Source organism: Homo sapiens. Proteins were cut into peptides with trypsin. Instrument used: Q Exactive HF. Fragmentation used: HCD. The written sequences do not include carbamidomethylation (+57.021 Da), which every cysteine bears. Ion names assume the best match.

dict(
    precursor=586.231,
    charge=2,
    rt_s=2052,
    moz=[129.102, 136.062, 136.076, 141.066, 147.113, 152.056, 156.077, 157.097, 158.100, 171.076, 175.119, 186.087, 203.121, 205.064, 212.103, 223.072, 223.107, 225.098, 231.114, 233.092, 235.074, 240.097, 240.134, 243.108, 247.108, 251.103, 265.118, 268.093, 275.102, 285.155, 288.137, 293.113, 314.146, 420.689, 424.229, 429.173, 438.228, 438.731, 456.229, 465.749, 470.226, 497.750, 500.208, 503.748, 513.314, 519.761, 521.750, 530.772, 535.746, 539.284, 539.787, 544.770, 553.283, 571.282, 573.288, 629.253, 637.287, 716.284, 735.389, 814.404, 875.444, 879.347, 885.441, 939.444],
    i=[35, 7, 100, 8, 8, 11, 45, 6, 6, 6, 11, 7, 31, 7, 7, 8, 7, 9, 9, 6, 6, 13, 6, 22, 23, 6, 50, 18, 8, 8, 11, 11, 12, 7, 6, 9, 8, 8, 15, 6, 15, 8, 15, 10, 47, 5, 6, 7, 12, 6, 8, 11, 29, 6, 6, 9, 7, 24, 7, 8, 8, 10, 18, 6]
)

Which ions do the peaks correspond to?
156.077 = y1, 243.108 = y2, 314.146 = y3, 429.173 = y4, 500.208 = y5, 629.253 = y6, 716.284 = y7, 879.347 = y8, 293.113 = b2, 225.098 = y2-H2O, 275.102 = b2-H2O, 265.118 = a2, 136.076 = immonium Y

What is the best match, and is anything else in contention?
EYYSEADASH - confident

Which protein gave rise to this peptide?
Calcium/calmodulin-dependent protein kinase type II subunit beta (CAMK2B, Q13554), residues 106 to 115; the same sequence is also encoded elsewhere (other genes: 3).